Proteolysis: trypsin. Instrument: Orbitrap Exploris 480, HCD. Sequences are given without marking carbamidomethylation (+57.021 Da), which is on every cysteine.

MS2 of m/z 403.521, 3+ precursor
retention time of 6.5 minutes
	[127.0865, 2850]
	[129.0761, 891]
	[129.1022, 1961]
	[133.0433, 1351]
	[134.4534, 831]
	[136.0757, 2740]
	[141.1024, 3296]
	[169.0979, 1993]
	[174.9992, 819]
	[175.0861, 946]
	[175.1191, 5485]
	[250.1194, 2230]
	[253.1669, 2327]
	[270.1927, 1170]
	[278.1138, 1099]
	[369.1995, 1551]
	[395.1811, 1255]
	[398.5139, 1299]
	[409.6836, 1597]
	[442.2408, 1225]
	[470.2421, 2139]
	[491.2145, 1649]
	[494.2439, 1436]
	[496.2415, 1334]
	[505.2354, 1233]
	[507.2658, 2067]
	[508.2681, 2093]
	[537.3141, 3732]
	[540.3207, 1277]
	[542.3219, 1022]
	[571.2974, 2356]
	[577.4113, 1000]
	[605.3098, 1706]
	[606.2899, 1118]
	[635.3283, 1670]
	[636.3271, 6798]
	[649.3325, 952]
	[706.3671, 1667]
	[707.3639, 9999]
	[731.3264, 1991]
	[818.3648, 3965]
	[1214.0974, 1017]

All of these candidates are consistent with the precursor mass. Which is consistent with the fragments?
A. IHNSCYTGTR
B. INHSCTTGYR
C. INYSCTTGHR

Answer: C, INYSCTTGHR. Matches (b and y ions) = 1 for A, 2 for B and 7 for C.

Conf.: near certain
Assigned peaks:
  133.0433 immonium C(cam)
  136.0757 immonium Y
  175.1191 y1
  369.1995 y3
  409.6836 y7(2+)
  491.2145 y8(2+)
  571.2974 y5
  731.3264 y6
  818.3648 y7